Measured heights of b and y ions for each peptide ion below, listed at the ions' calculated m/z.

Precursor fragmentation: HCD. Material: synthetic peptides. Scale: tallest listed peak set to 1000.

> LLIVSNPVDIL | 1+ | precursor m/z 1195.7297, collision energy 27
227.175 / 220 <b2>, 340.259 / 400 <b3>, 360.213 / 40 <y3>
439.328 / 290 <b4>, 526.360 / 100 <b5>, 556.334 / 1000 <y5>
640.403 / 340 <b6>, 670.377 / 170 <y6>, 737.456 / 120 <b7>
757.409 / 70 <y7>, 836.524 / 80 <b8>, 856.477 / 50 <y8>
951.551 / 680 <b9>, 1064.635 / 220 <b10>

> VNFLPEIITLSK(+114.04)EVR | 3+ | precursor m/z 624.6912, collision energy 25
214.119 / 210 <b2>, 274.187 / 20 <y2>, 361.187 / 180 <b3>
366.704 / 10 <y5++>, 403.230 / 20 <y3>, 423.246 / 20 <y6++>
473.769 / 30 <y7++>, 474.271 / 60 <b4>, 530.311 / 30 <y8++>
586.854 / 10 <y9++>, 645.368 / 30 <y4>, 651.375 / 10 <y10++>
699.901 / 1000 <y11++>, 732.400 / 140 <y5>, 756.443 / 220 <y12++>
813.451 / 30 <b7>, 829.977 / 210 <y13++>, 845.484 / 60 <y6>
886.999 / 80 <y14++>, 946.532 / 120 <y7>, 1059.616 / 60 <y8>
1172.700 / 30 <y9>, 1301.742 / 10 <y10>, 1398.795 / 50 <y11>

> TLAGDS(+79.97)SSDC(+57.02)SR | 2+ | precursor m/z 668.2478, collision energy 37
175.119 / 280 <y1>, 215.139 / 1000 <b2>, 262.151 / 180 <y2>
286.176 / 80 <b3>, 422.182 / 530 <y3>, 537.209 / 190 <y4>
624.241 / 470 <y5>, 711.273 / 350 <y6>, 712.255 / 80 <b7>
878.271 / 110 <y7>, 1050.319 / 130 <y9>, 1121.357 / 140 <y10>